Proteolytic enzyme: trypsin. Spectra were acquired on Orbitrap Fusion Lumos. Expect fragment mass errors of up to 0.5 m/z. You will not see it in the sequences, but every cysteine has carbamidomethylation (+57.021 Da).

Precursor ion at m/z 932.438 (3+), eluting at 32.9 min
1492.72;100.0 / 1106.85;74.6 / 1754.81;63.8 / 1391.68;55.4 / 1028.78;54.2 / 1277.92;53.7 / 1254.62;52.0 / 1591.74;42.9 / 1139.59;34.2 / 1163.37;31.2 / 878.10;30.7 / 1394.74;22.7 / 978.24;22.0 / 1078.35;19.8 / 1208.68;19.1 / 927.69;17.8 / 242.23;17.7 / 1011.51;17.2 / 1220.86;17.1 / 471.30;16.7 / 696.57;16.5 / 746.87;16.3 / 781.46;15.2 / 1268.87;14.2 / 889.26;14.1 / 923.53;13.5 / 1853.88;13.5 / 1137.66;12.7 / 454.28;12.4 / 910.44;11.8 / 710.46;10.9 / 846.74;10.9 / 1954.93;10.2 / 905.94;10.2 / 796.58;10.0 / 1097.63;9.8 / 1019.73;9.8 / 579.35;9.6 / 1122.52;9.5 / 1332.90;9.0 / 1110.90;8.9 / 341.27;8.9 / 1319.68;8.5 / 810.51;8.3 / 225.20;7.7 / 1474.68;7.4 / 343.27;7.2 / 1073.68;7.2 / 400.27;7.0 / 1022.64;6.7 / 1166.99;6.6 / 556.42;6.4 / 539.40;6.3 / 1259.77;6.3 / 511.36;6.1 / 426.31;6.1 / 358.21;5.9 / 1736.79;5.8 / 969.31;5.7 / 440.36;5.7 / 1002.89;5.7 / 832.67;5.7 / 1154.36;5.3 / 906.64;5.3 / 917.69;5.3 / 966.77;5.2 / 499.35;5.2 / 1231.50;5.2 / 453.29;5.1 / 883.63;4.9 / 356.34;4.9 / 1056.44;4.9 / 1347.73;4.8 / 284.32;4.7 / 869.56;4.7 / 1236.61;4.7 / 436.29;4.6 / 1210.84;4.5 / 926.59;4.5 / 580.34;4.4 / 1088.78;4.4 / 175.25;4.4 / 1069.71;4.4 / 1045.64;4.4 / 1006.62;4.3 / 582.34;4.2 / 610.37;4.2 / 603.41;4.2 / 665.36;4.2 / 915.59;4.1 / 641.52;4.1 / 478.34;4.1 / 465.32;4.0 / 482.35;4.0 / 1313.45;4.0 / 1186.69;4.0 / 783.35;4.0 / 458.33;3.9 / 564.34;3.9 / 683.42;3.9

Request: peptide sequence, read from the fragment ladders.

The precursor ion at m/z 932.438 carries charge 3+, so its neutral mass is 2794.292 Da.

y series, reading in from the C-terminus, initial value water plus a proton (19.018):
y1 175.25: +156.23 = R
y ion 478.34: +303.09 = a gap that fits F + R, or M(+15.99) + R (order open)
y ion 579.35: +101.01 = T
y ion 710.46: +131.11 = M
y ion 781.46: +71.00 = A
y ion 910.44: +128.98 = E
y ion 1011.51: +101.07 = T
y ion 1139.59: +128.08 = K/Q
y ion 1254.62: +115.03 = D
y ion 1391.68: +137.06 = H
y ion 1492.72: +101.04 = T
y ion 1591.74: +99.02 = V
y ion 1754.81: +163.07 = Y
y ion 1853.88: +99.07 = V
y ion 1954.93: +101.05 = T
From the last y ion to the intact peptide (MH+): 840.37 = a gap of unknown composition

b ladder, starting at 1.007 for a proton, read from the N-terminus:
b2 242.23: +241.22 = a gap that fits K/Q + L/I (order open)
b3 356.34: +114.11 = N
b4 471.30: +114.96 = D
b6 641.52: +170.22 = a gap that fits A + V, or G + L/I (order open)

Given the precursor mass, the b ion at 641.52 and the y ion at 1954.93 break bonds that are 199.86 apart: a gap that fits A + E, or L/I + S, or T + V (order open)

Putting the steps together: [gap 241.22]ND[gap 170.22][gap 199.86]TVYVTHD(K/Q)TEAMT[gap 303.09]R. This is not a full sequence.

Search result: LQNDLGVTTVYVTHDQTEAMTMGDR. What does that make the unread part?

- LQ: calculated 241.143, observed 241.22
- LG: calculated 170.106, observed 170.22
- VT: calculated 200.116, observed 199.86
- MGD: calculated 303.089, observed 303.09
The peptide's calculated mass is 2794.290 Da.

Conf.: high
Peak assignments:
1492.72 y13
1106.85 y20²⁺
1754.81 y15
1391.68 y12
1028.78 y18²⁺
1277.92 y23²⁺
1254.62 y11
1591.74 y14
1139.59 y10
1163.37 y21²⁺
878.10 y15²⁺
978.24 y17²⁺
1078.35 y19²⁺
927.69 y16²⁺
242.23 b2
1011.51 y9
1220.86 y22²⁺
471.30 b4
696.57 y12²⁺
746.87 y13²⁺
781.46 y7
1268.87 y23-H2O²⁺
1853.88 y16
454.28 b4-NH3
910.44 y8
710.46 y6
1954.93 y17
796.58 y14²⁺
1097.63 y20-H2O²⁺
1019.73 y18-H2O²⁺
579.35 y5
1122.52 y10-NH3
1332.90 y24-H2O²⁺
225.20 b2-NH3
1474.68 y13-H2O
556.42 a5
1736.79 y15-H2O
453.29 b4-H2O
356.34 b3
1236.61 y11-H2O
580.34 y5 isotope
175.25 y1
641.52 b6
478.34 y4
1186.69 b11-H2O